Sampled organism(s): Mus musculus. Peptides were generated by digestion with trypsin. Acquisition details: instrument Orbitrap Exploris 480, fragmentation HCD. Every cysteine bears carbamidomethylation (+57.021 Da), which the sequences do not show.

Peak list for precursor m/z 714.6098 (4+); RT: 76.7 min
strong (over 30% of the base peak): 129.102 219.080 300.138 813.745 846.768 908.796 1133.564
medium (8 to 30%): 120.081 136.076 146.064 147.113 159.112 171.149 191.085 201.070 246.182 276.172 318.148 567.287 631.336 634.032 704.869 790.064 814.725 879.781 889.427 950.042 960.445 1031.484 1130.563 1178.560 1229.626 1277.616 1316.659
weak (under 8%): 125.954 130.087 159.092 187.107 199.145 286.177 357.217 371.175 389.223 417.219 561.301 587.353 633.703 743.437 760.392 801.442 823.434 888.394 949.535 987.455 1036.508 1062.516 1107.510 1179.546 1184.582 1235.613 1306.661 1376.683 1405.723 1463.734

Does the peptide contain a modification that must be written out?
Negative.

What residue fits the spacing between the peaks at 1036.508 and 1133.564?
The gap equals 97.056 and corresponds to proline (P), which has a residue mass of 97.053.

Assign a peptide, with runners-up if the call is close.
MSVVAPVREEYADFKPFEQAWEVK
Est. probability: 0.99

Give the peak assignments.
147.11 is y1; 246.18 is y2; 561.30 is y4; 760.39 is y6; 889.43 is y7; 1036.51 is y8; 1133.56 is y9; 567.29 is y9²⁺; 631.34 is y10²⁺; 704.87 is y11²⁺; 1184.58 is y19²⁺; 790.06 is y19³⁺; 813.75 is y20³⁺; 846.77 is y21³⁺; 879.78 is y22³⁺; 908.80 is y23³⁺; 219.08 is b2; 318.15 is b3; 417.22 is b4; 129.10 is y1-H2O; 130.09 is y1-NH3; 357.22 is y3-H2O; 201.07 is b2-H2O; 300.14 is b3-H2O; 823.43 is b8-NH3; 191.09 is a2; 389.22 is a4; 159.11 is int. SV-CO; 171.15 is int. VV-CO; 187.11 is int. SV; 199.15 is int. VV; 276.17 is int. FK; 286.18 is int. SVV; 120.08 is imm F; 136.08 is imm Y; 159.09 is imm W

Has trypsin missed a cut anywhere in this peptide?
1 altogether: after R8.